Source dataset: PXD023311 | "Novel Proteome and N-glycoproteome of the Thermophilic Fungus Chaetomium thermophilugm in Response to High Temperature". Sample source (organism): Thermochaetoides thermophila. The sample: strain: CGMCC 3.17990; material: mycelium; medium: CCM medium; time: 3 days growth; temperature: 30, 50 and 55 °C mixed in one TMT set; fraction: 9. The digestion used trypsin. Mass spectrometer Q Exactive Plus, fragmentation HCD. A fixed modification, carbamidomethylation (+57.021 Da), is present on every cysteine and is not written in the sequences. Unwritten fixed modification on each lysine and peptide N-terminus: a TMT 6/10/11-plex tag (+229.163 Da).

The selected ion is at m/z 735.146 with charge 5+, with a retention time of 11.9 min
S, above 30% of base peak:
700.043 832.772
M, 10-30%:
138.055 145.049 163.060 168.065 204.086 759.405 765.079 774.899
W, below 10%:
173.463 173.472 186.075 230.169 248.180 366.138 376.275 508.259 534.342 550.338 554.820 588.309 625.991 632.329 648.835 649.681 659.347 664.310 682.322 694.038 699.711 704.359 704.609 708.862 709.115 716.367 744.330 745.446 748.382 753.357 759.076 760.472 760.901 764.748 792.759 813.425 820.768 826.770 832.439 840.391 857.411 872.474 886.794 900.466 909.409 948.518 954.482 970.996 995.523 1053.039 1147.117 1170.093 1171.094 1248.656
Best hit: YDSSASSTYKPN[Glycan:HexNAc2Hex6]GTK [0.90]
Calculated monoisotopic mass: 3670.6963 Da
Protein's organism: Chaetomium thermophilum
Neutral mass: 3670.694 Da
Order not shown by the fragments: Y1-D2, S7-K10, P11-N12, G13-T14
What each peak is: 832.772 [Y1³⁺]; 204.086 [ox HexNAc]; 765.079 [Y0³⁺]; 138.055 [ox HexNAc fragment]; 168.065 [ox HexNAc-2H2O]; 774.899 [b10²⁺]; 900.466 [Y2³⁺]; 186.075 [ox HexNAc-H2O]; 230.169 [intact tag]; 1248.656 [Y1²⁺]; 753.357 [b5]; 954.482 [Y3³⁺]; 508.259 [b2]; 682.322 [b4]; 366.138 [ox HexHexNAc]; 664.310 [b4-H2O]; 1147.117 [Y0²⁺]; 840.391 [b6]; 534.342 [y3]; 376.275 [y1]; 909.409 [b7-H2O]